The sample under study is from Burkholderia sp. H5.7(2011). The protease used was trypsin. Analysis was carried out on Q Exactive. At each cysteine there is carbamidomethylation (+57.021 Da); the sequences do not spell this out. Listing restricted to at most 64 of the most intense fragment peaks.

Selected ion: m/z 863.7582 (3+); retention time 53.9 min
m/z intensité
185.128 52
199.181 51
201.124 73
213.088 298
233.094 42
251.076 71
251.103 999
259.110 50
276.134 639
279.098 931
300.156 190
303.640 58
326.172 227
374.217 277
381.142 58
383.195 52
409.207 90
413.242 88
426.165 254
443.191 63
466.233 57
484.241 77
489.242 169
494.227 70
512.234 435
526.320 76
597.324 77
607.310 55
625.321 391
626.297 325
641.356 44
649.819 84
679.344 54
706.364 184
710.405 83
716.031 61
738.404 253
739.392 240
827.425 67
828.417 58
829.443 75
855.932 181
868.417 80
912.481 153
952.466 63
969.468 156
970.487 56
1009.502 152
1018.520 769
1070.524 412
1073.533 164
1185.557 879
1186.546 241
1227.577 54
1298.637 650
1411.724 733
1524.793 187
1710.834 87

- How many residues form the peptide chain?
  Its length is 22 residues.

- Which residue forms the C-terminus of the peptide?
  Arginine, R.

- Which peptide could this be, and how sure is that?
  {"DYFQPDIGEILIDTTEIHDQAR": "99%"}

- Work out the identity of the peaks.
  213.088 (int PD), 251.103 (a2), 276.134 (int FQ), 279.098 (b2), 300.156 (int IGE), 326.172 (int PDI), 374.217 (y3), 383.195 (int PDIG), 413.242 (int IGEI), 426.165 (b3), 489.242 (y4), 512.234 (int PDIGE), 625.321 (int PDIGEI), 626.297 (y5), 649.819 (y11++), 706.364 (y12++), 739.392 (y6), 827.425 (y14++), 855.932 (y15++), 868.417 (y7), 912.481 (y16++), 952.466 (y8-NH3), 969.468 (y8), 1009.502 (y18-H2O++), 1018.520 (y18++), 1070.524 (y9), 1073.533 (y19-H2O++), 1185.557 (y10), 1298.637 (y11), 1411.724 (y12), 1524.793 (y13), 1710.834 (y15)

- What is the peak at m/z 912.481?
  m/z 912.481, ion y16++, the last 16 residues (IGEILIDTTEIHDQAR), charge 2+.

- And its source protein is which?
  Ribonuclease E (rne, A0A0J5WE02, Burkholderia cepacia), residues 221 to 242 (not unique: other genes encoding it, 1).

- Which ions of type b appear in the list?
  b2 and b3.

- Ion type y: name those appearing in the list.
  y3, y4, y5, y6, y7, y8, y9, y10, y11, y12, y13, y14, y15, y16 and y18.